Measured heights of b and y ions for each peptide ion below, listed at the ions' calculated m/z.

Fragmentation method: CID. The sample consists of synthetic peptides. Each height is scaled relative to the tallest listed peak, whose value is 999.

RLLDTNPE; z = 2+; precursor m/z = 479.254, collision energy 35
713.394 999 [b6]
245.113 759 [y2]
405.727 90 [b7++]
599.351 40 [b5]
359.156 30 [y3]
383.277 30 [b3]
498.303 20 [b4]
575.231 20 [y5]
460.204 10 [y4]

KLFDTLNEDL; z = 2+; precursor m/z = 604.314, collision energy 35
538.767 999 [b9++]
961.499 573 [b8]
718.413 470 [b6]
1076.526 470 [b9]
832.456 353 [b7]
490.214 294 [y4]
504.282 206 [b4]
247.129 191 [y2]
389.255 176 [b3]
819.373 176 [y7]
704.346 147 [y6]
966.441 118 [y8]
376.171 73 [y3]
481.253 73 [b8++]
242.186 44 [b2]
359.710 15 [b6++]

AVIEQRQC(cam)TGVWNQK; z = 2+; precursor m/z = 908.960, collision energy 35
1242.626 999 [b11]
1428.705 400 [b12]
702.844 360 [y11++]
575.294 350 [y4]
823.907 250 [y13++]
1086.536 230 [b9]
1542.748 210 [b13]
731.383 190 [y6]
835.907 180 [b14++]
985.488 180 [b8]
697.399 160 [b6]
825.458 150 [b7]
832.431 150 [y7]
389.214 130 [y3]
1143.557 130 [b10]
767.365 110 [y12++]
541.298 80 [b5]
771.878 80 [b13++]
992.462 80 [y8]
1276.621 80 [y10]
714.856 70 [b12++]
1670.807 70 [b14]
674.362 60 [y5]
873.441 50 [y14++]
1120.520 50 [y9]
1404.680 40 [y11]
1533.723 40 [y12]
275.171 30 [y2]
284.197 30 [b3]
413.239 30 [b4]
572.282 30 [b10++]
621.817 20 [b11++]
543.772 10 [b9++]
638.814 10 [y10++]

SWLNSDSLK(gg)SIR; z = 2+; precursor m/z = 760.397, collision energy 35
623.841 999 [y10++]
1133.591 759 [y9]
703.305 669 [b6]
375.235 599 [y3]
1019.548 579 [y8]
617.373 490 [y4]
817.489 440 [y6]
932.516 380 [y7]
274.119 370 [b2]
1145.559 330 [b9]
1246.675 290 [y10]
730.457 280 [y5]
716.881 250 [y11++]
501.246 210 [b4]
387.203 150 [b3]
567.299 130 [y9++]
903.421 110 [b8]
1345.675 110 [b11]
588.278 100 [b5]
790.337 70 [b7]
288.203 60 [y2]
510.278 60 [y8++]
673.341 60 [b11++]
1232.591 50 [b10]
466.762 40 [y7++]
573.283 30 [b9++]
409.248 20 [y6++]

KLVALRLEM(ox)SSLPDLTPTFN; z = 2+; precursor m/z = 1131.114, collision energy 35
1357.787 999 [b12]
904.441 649 [y8]
1065.087 529 [b19++]
478.230 400 [y4]
1783.999 370 [b16]
892.503 290 [b16++]
1682.951 240 [b15]
579.277 160 [y5]
1569.867 140 [b14]
991.553 100 [b18++]
923.604 90 [b8]
1017.525 90 [y9]
1070.639 70 [b9]
1104.557 60 [y10]
1244.703 60 [b11]
841.979 50 [b15++]
1067.067 40 [y19++]
1157.671 40 [b10]
681.477 30 [b6]
692.361 30 [y6]
794.561 30 [b7]
1338.625 30 [y12]
679.397 20 [b12++]
941.029 20 [b17++]
960.990 20 [y17++]
1191.589 20 [y11]
1454.840 20 [b13]
525.376 10 [b5]
785.437 10 [b14++]
807.388 10 [y7]
1010.525 10 [y18++]